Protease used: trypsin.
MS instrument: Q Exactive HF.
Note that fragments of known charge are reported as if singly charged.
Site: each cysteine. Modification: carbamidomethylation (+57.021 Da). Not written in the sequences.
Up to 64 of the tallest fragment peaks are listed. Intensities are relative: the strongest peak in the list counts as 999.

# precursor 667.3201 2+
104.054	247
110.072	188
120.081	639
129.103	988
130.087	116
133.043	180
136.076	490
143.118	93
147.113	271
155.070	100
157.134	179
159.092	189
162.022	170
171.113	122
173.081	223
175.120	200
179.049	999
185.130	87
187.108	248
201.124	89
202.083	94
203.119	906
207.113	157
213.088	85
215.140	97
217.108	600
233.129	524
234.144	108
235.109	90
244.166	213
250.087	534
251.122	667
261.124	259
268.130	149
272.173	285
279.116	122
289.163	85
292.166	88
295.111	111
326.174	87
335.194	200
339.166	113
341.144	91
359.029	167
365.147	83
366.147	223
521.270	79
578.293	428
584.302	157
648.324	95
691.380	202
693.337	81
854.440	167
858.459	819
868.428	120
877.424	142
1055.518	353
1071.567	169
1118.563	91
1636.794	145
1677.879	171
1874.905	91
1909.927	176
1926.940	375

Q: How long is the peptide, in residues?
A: 11 residues in total.

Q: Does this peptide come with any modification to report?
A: None.

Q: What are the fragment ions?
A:
- y(1), 147.113
- y(2), 234.144
- y(3), 335.194
- y(4), 521.270
- y(5), 578.293
- y(6), 691.380
- y(7), 854.440
- y(9), 1055.518
- b(2), 279.116
- b(3), 366.147
- y(1)-H2O, 129.103
- y(1)-NH3, 130.087
- a(2), 251.122
- int SNY, 365.147
- imm. M, 104.054
- imm. F, 120.081
- imm. Y, 136.076
- imm. W, 159.092

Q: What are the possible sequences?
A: FMSNYLGWTSK
Match confidence: confident, 99%
Runners-up: none

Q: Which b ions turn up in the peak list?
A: b2 and b3.

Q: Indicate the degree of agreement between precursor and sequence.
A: The error is +6.3 ppm, given a calculated m/z of 667.3159.

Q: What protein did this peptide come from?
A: S-adenosyl-L-methionine-dependent methyltransferase (SMACR_09155, A0A8S8ZG61), residues 328 to 338.